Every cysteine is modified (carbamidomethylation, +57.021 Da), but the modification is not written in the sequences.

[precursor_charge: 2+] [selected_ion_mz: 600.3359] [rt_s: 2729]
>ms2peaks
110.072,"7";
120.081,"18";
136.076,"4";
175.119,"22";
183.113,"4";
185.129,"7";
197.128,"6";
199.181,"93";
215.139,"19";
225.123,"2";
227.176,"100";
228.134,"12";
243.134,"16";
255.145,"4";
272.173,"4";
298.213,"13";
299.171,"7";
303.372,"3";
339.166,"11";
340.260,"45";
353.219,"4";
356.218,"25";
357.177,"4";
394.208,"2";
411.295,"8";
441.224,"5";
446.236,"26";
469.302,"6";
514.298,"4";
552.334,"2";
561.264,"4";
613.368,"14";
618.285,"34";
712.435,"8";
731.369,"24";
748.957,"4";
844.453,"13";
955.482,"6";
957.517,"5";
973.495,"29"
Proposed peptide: LIELLGDGVDR
P(correct): 0.99
Modifications: none; Molecular formula: C52H90N14O18; Intensity explained: 67%; Backbone bonds with an ion: 7 of 10; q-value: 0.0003; Observed mass: 1198.657 Da; Order taken from the database: G8-D10
Fragment annotation:
y1 175.119
y4 446.236
y5 561.264
y6 618.285
y7 731.369
y8 844.453
y9 973.495
b2 227.176
b3 356.218
b4 469.302
y9-H2O 955.482
a2 199.181
internal IE-CO 215.139
internal IE-H2O 225.123
internal IE 243.134

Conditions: Sample organism: Macrostomum lignano. Recorded for this sample: strain: DV1; material: tail tissue; extract: deglycosylated. The proteins underwent trypsin digestion. Fragmentation was carried out by HCD, with Q Exactive as the instrument.